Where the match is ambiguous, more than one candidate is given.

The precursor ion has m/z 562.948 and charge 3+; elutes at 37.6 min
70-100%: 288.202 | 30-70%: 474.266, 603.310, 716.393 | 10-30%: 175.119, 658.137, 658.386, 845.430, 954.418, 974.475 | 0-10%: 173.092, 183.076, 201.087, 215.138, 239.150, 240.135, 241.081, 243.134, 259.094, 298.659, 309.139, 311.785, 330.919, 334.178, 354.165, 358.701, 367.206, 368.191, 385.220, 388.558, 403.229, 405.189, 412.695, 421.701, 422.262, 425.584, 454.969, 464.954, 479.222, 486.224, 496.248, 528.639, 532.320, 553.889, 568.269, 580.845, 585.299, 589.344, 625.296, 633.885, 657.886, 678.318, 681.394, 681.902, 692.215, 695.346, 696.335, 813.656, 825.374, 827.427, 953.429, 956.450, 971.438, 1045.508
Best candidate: QKQQEAEELEADIR (prob. 99%)
Calculated mass: 1685.8220 Da
Explained intensity: 79%
Bonds covered: 10 of 13
Protein match: Tripartite motif-containing protein 5 (TRIM5, Q9C035)
Precursor neutral mass: 1685.822 Da
Residues the ladder does not order: Q1-Q3, Q4-E5
Matched peaks: {"173.092": "internal EA-CO", "175.119": "y1", "183.076": "internal EA-H2O", "201.087": "internal EA", "215.138": "internal EL-CO", "239.150": "b2-H2O", "240.135": "b2-NH3", "241.081": "internal EE-H2O", "243.134": "internal EL", "259.094": "internal EE", "288.202": "y2", "358.701": "y6^2", "367.206": "b3-H2O", "368.191": "b3-NH3", "385.220": "b3", "403.229": "y3", "412.695": "b7-H2O^2", "421.701": "b7^2", "474.266": "y4", "479.222": "y8-NH3^2", "486.224": "b8^2", "496.248": "b4-NH3", "585.299": "y5-H2O", "603.310": "y5", "625.296": "b5-NH3", "695.346": "b6-H2O", "696.335": "b6-NH3", "716.393": "y6", "825.374": "b7-NH3", "827.427": "y7-H2O", "845.430": "y7", "953.429": "b8-H2O", "954.418": "b8-NH3", "971.438": "b8", "974.475": "y8", "1045.508": "y9"}

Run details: The sample analysed here came from Homo sapiens. Cleavage enzyme: trypsin. The fragmentation method was HCD.